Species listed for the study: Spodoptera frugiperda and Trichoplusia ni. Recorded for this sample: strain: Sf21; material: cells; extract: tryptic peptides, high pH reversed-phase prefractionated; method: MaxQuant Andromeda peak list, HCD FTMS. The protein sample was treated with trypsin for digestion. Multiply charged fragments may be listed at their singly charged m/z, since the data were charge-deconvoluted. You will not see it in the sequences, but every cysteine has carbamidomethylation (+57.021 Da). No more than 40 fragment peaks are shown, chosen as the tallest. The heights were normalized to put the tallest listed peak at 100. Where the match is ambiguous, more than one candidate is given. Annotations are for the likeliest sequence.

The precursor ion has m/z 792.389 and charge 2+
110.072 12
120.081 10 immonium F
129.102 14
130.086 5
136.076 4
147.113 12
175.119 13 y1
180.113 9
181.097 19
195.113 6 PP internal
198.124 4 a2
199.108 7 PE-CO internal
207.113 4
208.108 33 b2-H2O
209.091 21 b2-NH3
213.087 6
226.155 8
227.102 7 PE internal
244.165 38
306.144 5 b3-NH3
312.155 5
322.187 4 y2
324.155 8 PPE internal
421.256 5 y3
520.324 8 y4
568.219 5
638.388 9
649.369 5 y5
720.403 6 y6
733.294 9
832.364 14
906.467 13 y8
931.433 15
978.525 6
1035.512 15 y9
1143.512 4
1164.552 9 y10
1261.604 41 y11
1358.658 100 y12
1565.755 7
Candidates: {"QPPPEEDAAEVVFR": "99%"}
Modifications: none
Observed mass: 1582.763 Da